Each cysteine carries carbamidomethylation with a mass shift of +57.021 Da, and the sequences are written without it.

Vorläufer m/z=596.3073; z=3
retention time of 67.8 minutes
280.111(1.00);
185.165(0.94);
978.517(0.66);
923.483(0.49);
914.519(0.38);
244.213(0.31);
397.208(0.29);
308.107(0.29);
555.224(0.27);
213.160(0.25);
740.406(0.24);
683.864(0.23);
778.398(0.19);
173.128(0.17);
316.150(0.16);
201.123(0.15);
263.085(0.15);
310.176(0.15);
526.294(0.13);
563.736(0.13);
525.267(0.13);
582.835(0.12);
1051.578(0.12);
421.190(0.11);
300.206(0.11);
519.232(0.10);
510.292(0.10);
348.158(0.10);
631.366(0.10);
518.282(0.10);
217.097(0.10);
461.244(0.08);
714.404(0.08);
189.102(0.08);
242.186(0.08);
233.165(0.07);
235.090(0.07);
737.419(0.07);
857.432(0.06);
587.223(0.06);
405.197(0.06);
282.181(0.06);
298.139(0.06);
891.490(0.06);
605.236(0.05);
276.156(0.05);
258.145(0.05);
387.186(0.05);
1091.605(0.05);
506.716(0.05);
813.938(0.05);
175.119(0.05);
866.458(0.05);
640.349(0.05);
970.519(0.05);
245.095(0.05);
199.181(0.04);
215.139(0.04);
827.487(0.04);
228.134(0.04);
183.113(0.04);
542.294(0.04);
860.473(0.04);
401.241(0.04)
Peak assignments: 310.176 is y2, 397.208 is y3, 510.292 is y4, 737.419 is y6, 866.458 is y7, 923.483 is y8, 1051.578 is y9, 526.294 is y9^2, 582.835 is y10^2, 640.349 is y11^2, 683.864 is y12^2, 740.406 is y13^2, 813.938 is y14^2, 308.107 is b2, 421.190 is b3, 605.236 is b5-H2O, 280.111 is a2, 298.139 is int LSD-H2O, 316.150 is int LSD
Match: CFLSDLKGENIISYK 99%
Modified residues: only the fixed ones
Elemental formula: C80H127N19O25S
Precursor error: +1.6 ppm
Intensity explained: 39%
Bond coverage: 12 of 14
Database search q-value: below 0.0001
Taxon: Entamoeba histolytica
Residues the ladder does not order: N10-I11, Y14-K15
Another precursor seems to contribute: VISIM[Oxidation]ILEEK/2 at m/z 595.84, with 213.160 is b2, 276.156 is y2, 405.197 is y3, 518.282 is y4, 631.366 is y5, 778.398 is y6, 891.490 is y7, 978.517 is y8, 1091.605 is y9

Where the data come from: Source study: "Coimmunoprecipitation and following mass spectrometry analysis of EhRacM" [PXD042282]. The sample was obtained from Entamoeba histolytica HM-1:IMSS. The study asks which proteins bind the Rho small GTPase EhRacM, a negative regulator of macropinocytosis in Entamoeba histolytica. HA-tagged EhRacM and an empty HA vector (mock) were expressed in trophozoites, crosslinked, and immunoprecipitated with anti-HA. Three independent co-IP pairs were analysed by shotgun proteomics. Sample details: strain: HM-1:IMSS; material: trophozoites; genotype: empty vector (pEhEx-HA mock); treatment: DSP crosslinking; medium: BIS medium; extract: anti-HA co-immunoprecipitation eluate. Digestion protease: trypsin. What were the spectra measured on? Orbitrap Fusion Lumos.